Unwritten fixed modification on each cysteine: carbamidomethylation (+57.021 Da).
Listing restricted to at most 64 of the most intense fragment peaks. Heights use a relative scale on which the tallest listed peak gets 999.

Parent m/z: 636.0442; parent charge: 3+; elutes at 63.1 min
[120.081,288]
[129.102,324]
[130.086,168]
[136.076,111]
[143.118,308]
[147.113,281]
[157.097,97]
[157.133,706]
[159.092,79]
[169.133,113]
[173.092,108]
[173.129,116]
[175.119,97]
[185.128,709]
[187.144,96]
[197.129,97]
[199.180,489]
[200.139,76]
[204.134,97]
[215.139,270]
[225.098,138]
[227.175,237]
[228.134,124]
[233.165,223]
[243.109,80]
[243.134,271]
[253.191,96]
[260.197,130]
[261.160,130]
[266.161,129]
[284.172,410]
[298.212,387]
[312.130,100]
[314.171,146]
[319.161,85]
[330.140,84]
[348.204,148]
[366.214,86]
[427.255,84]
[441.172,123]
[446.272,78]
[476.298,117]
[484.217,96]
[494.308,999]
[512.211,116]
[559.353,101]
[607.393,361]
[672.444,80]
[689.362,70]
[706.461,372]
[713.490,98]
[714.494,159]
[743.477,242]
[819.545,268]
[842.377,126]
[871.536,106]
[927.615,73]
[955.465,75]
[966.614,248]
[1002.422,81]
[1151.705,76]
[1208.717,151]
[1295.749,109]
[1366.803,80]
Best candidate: AIIIEASGGGAFLVLPLHK
Conf.: firm
Other contenders: n/a
Mods: none
Precursor error: +1.0 ppm
Share of listed intensity explained: 67%
Source protein: Coronin-1C (CORO1C, Q9ULV4)
Species: Homo sapiens
Observed mass: 1905.111 Da
Fragment assignments:
- 120.08: imm. F
- 129.10: y1-H2O
- 130.09: y1-NH3
- 147.11: y1
- 157.13: a2
- 185.13: b2
- 199.18: internal II-CO
- 215.14: internal IE-CO
- 227.18: internal II
- 233.17: internal FL-CO
- 243.11: internal GGGA
- 243.13: internal IE
- 261.16: internal FL
- 266.16: y2-H2O
- 284.17: y2
- 298.21: b3
- 314.17: internal IEA
- 348.20: internal PLH
- 427.26: internal IIEA
- 476.30: y4-H2O
- 494.31: y4
- 607.39: y5
- 706.46: y6
- 819.55: y7
- 966.61: y8
- 1208.72: y12
- 1295.75: y13

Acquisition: The biological material was derived from Homo sapiens. Sample conditions: clinical group: histologically normal; time: adult; material: monocytes; extract: basic reversed-phase peptide fractionation; method: basic reversed-phase fractionation, LTQ Orbitrap Elite; fraction: 06. Fragmentation | HCD.